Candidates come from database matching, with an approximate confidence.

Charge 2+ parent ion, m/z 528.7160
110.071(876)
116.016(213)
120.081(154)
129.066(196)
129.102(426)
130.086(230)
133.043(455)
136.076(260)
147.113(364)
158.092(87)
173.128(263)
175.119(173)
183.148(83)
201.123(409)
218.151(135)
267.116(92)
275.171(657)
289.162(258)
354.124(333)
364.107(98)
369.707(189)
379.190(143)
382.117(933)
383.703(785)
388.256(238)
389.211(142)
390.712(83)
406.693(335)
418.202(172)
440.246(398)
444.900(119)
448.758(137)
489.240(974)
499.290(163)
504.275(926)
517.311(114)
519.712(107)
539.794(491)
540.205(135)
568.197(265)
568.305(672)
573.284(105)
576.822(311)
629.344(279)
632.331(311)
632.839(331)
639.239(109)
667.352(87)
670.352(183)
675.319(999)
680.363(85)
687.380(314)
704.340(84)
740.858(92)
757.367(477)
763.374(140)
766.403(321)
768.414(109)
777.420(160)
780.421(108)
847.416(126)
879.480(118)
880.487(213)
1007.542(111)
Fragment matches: y6 675.319; y5 489.240; b3 382.117; immonium H 110.071; y7 2+ 406.693; a3 354.124; b4 568.197; y3 289.162; a1 116.016; y1 175.119; y4 418.202; a4 540.205; b5 639.239; precursor-H2O 2+ 519.712; b3-H2O 364.107; y1-NH3 158.092
Peptide call: C(pyrocam)THWAEGGR (75%)
Measured neutral mass: 1055.417 Da

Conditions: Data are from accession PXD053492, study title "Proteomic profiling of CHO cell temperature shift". In terms of species, the sample is from Cricetulus griseus. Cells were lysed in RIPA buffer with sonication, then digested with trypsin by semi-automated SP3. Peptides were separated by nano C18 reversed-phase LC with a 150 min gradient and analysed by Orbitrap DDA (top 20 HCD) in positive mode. Digestion was done with trypsin. The instrument was Orbitrap Eclipse, and the fragmentation method was HCD.